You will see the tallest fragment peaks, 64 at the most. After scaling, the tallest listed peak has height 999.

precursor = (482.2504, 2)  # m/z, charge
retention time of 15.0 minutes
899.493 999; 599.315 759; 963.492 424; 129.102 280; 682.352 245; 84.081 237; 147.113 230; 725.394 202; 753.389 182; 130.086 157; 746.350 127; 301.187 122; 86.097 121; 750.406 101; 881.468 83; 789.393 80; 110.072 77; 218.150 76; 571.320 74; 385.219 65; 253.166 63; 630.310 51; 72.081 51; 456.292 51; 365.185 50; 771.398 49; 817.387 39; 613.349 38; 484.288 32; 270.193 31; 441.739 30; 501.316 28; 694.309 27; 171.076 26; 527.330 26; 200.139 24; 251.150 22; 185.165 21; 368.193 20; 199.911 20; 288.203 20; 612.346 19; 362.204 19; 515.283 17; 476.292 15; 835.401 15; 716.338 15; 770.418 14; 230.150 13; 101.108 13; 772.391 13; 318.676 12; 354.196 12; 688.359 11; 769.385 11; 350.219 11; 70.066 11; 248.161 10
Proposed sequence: IRDVDM(+15.99)AK (0.99)
PTMs: oxidation on M6
Elemental formula: C39H70N12O14S
Matched intensity: 65%
Backbone bonds with an ion: 6 of 7
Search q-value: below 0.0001
Neutral mass: 962.486 Da
Annotated peaks: immonium V at 72.081, immonium K-NH3 at 84.081, immonium L/I at 86.097, immonium K at 101.108, y1-H2O at 129.102, y1-NH3 at 130.086, y1 at 147.113, y2-H2O at 200.139, y2 at 218.150, b2-NH3 at 253.166, b2 at 270.193, y3-CH4SO at 301.187, y3 at 365.185, b3-NH3 at 368.193, b3 at 385.219, a4 at 456.292, b4 at 484.288, y5-CH4SO at 515.283, a5 at 571.320, b5 at 599.315, y6-CH4SO at 630.310, b6-CH4SO at 682.352, y6 at 694.309, b6 at 746.350, b7-CH4SO at 753.389, a7 at 789.393, b7 at 817.387, prec at 963.492

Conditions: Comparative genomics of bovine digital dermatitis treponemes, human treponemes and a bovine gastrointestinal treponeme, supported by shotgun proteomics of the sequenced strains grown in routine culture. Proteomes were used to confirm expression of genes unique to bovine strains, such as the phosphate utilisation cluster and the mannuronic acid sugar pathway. Cleavage enzyme: trypsin. The measurements were made on Q Exactive.